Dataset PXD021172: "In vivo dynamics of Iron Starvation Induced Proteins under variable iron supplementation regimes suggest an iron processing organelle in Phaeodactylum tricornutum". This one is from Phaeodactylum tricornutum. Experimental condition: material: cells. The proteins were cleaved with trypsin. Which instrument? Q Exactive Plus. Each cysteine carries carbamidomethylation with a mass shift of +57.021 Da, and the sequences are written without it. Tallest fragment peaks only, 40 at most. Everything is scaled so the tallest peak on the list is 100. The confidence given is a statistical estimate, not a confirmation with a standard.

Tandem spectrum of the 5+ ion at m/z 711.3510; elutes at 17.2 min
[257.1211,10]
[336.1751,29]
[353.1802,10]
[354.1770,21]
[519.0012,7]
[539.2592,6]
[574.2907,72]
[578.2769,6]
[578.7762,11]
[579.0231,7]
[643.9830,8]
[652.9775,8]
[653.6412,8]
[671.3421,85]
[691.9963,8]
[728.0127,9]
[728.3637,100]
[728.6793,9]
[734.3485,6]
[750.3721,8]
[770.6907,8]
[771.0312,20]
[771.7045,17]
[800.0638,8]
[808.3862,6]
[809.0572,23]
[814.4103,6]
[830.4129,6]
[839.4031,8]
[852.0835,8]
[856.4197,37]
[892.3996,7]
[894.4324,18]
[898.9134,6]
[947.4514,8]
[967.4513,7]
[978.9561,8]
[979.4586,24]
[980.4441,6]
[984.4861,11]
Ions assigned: y5 = 574.2907; y6 +P = 671.3421; y6++ = 336.1751; y7 +G = 728.3637; y8 +Q = 856.4197; y9 +Q = 984.4861; b2 +QQ = 257.1211; y8-NH3 = 839.4031; y9-NH3 = 967.4513; b3-NH3 = 353.1802; b7-H2O = 892.3996; b16-H2O++ = 978.9561; b16-NH3++ = 979.4586; internal-PQQ = 354.1770
Candidate: QQIM[+15.9949]QQHPYGQQRPTHPQQLQQQGPPSQSR
Estimated confidence: possible, 60%